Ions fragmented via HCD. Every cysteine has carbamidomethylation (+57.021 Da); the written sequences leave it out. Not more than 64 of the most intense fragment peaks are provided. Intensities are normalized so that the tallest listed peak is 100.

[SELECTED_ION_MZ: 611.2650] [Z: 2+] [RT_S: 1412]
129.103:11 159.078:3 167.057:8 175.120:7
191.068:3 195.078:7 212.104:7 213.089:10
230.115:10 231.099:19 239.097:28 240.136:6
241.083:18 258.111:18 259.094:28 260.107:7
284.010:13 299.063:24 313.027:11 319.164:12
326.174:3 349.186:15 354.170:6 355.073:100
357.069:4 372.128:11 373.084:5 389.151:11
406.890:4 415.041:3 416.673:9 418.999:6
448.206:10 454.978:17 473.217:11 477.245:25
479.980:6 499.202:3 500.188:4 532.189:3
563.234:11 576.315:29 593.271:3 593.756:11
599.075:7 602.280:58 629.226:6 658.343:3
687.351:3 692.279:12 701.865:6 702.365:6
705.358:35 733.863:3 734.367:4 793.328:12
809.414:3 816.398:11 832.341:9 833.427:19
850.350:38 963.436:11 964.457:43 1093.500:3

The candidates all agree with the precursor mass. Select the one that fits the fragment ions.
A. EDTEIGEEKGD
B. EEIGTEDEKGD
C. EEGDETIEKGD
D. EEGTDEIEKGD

Option: B; peptide: EEIGTEDEKGD.

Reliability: 0.99
Identified fragments: y2+ = 191.07; a2+ = 231.10; b2-H2O+ = 241.08; b2+ = 259.09; y3+ = 319.16; b3-H2O+ = 354.17; y8-H2O++ = 416.67; y4+ = 448.21; y9-H2O++ = 473.22; y5+ = 563.23; y6+ = 692.28; y7+ = 793.33; y8-H2O+ = 832.34; y8+ = 850.35; y9+ = 963.44